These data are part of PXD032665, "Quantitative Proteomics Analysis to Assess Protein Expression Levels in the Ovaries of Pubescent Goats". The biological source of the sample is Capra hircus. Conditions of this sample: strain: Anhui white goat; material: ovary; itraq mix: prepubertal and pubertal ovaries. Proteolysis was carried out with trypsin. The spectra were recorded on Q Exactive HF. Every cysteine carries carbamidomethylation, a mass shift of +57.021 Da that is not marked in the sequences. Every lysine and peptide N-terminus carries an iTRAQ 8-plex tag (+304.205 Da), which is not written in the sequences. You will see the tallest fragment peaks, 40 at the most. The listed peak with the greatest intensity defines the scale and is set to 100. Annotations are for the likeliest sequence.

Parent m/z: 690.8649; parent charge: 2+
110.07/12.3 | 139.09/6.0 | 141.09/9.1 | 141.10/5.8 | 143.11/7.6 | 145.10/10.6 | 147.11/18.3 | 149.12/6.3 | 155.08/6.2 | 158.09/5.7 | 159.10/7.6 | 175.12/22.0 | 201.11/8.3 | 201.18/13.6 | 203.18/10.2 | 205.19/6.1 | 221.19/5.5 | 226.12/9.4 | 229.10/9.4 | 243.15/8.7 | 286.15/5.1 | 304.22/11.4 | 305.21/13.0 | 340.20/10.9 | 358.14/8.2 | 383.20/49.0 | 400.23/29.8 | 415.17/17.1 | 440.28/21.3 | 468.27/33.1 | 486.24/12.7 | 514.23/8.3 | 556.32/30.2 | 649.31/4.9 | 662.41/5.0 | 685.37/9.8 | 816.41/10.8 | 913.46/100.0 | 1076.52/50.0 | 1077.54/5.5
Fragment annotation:
175.12 y1 +R
400.23 y4 +PGA
556.32 y6 +GV
685.37 y7 +E
816.41 y8 +M
913.46 y9 +P
468.27 b1 +Y
158.09 y1-NH3
286.15 y3-NH3
383.20 y4-NH3
440.28 a1
155.08 int(PG)
201.11 int(PM-CO)
226.12 int(PGA)
229.10 int(PM)
358.14 int(PME)
415.17 int(PMEG)
Leading candidate: YPMEGVPGAR (prob. 99%)
Modifications: only the fixed ones | Mass error: -1.6 ppm | Cleavages seen: 6 of 9 | Neutral mass: 1379.715 Da